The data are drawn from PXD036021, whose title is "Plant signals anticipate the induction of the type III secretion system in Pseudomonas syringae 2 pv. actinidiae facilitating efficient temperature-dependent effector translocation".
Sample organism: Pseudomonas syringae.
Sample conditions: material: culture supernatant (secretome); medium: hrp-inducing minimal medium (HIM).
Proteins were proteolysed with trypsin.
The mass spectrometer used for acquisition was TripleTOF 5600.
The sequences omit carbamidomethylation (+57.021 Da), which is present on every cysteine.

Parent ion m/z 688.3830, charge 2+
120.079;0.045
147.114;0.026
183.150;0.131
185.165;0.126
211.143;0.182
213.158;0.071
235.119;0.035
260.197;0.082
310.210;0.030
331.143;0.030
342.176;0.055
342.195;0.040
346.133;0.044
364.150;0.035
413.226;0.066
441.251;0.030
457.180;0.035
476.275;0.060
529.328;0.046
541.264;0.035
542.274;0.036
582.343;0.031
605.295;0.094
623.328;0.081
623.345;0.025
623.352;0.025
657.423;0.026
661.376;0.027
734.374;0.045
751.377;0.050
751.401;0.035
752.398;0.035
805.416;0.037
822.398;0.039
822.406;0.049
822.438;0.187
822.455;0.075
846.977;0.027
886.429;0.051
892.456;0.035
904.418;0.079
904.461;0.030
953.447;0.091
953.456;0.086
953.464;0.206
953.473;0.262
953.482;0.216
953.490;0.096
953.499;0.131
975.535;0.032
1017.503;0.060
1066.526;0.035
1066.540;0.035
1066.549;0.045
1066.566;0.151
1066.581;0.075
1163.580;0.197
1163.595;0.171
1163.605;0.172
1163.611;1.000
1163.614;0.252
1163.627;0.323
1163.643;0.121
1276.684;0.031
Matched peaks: {"y1": 147.114, "y2": 260.197, "y4": 476.275, "y5": 623.345, "y6": 751.401, "y7": 822.438, "y8": 953.473, "y9": 1066.566, "y10": 1163.614, "y11": 1276.684, "b2": 213.158, "b3": 310.210, "y6-NH3": 734.374, "y7-NH3": 805.416, "a2": 185.165, "int. MAQ": 331.143, "int. FSE": 364.150, "int. PLMA": 413.226, "imm F": 120.079}
Candidate sequences: {"VLPLMAQFSEIK": "almost certain"}
Modifications: none; Formula: C64H106N14O17S; Mass error: -4.8 ppm; Intensity explained: 26%; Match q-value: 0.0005